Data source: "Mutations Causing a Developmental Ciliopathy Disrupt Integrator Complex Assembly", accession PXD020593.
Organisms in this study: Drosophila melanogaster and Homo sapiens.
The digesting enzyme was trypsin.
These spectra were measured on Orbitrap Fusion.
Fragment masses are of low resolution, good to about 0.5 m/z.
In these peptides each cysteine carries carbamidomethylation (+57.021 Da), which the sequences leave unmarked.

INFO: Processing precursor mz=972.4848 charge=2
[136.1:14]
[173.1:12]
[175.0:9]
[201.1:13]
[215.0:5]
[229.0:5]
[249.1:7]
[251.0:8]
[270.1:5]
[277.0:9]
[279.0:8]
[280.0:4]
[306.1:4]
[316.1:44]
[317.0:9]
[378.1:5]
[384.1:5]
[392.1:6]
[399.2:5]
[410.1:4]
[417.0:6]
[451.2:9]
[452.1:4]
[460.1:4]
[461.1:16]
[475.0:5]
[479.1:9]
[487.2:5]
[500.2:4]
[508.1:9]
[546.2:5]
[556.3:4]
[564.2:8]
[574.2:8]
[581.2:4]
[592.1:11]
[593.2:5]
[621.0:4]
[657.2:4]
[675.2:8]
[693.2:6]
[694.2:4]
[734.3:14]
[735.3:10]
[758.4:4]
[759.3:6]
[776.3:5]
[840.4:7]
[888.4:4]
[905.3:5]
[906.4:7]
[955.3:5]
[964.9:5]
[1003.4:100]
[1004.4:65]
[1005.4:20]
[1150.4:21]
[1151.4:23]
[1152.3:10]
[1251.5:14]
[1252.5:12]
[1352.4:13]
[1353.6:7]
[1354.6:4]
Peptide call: SLDYLTTFPGDLIMAMR [very high]
Precursor mass error: +0.9 ppm; Intensity explained: 66%; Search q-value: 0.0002; Source protein: Protein virilizer (vir, Q9W1R5); Taxon: Drosophila melanogaster; Measured neutral mass: 1942.955 Da; Residues the ladder does not order: S1-L2, G10-D11, M14-A15
Peak identities:
[136.1:14] [immonium Y]
[173.1:12] [a2]
[175.0:9] [y1]
[201.1:13] [b2]
[215.0:5] [unassigned]
[229.0:5] [unassigned]
[249.1:7] [unassigned]
[251.0:8] [unassigned]
[270.1:5] [unassigned]
[277.0:9] [unassigned]
[279.0:8] [unassigned]
[280.0:4] [unassigned]
[306.1:4] [y2]
[316.1:44] [b3]
[317.0:9] [unassigned]
[378.1:5] [unassigned]
[384.1:5] [unassigned]
[392.1:6] [unassigned]
[399.2:5] [unassigned]
[410.1:4] [unassigned]
[417.0:6] [unassigned]
[451.2:9] [a4]
[452.1:4] [unassigned]
[460.1:4] [unassigned]
[461.1:16] [b4-H2O]
[475.0:5] [unassigned]
[479.1:9] [b4]
[487.2:5] [unassigned]
[500.2:4] [unassigned]
[508.1:9] [y4]
[546.2:5] [unassigned]
[556.3:4] [unassigned]
[564.2:8] [a5]
[574.2:8] [b5-H2O]
[581.2:4] [unassigned]
[592.1:11] [b5]
[593.2:5] [b5 isotope]
[621.0:4] [unassigned]
[657.2:4] [unassigned]
[675.2:8] [b6-H2O]
[693.2:6] [b6]
[694.2:4] [unassigned]
[734.3:14] [y6]
[735.3:10] [unassigned]
[758.4:4] [unassigned]
[759.3:6] [unassigned]
[776.3:5] [b7-H2O]
[840.4:7] [unassigned]
[888.4:4] [y8-H2O]
[905.3:5] [unassigned]
[906.4:7] [y8]
[955.3:5] [unassigned]
[964.9:5] [unassigned]
[1003.4:100] [y9]
[1004.4:65] [y9 isotope]
[1005.4:20] [unassigned]
[1150.4:21] [y10]
[1151.4:23] [unassigned]
[1152.3:10] [unassigned]
[1251.5:14] [y11]
[1252.5:12] [y11 isotope]
[1352.4:13] [y12]
[1353.6:7] [y12 isotope]
[1354.6:4] [unassigned]